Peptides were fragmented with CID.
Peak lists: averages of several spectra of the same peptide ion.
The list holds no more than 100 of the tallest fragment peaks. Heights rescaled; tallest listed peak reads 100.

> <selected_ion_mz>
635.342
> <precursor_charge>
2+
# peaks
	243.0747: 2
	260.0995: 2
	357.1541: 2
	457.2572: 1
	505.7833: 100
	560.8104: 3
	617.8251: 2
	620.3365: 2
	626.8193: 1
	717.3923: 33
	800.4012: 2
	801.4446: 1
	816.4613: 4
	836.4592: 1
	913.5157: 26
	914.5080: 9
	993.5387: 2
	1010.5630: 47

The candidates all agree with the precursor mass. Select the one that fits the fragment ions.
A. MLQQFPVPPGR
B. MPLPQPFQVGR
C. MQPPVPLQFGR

C (MQPPVPLQFGR).

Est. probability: 0.99
Annotated peaks: 243.0747 = b2-NH3, 260.0995 = b2, 357.1541 = b3, 457.2572 = y8²⁺, 505.7833 = y9²⁺, 620.3365 = y5, 626.8193 = p-NH3²⁺, 717.3923 = y6, 816.4613 = y7, 913.5157 = y8, 914.5080 = y8 M+1, 993.5387 = y9-NH3, 1010.5630 = y9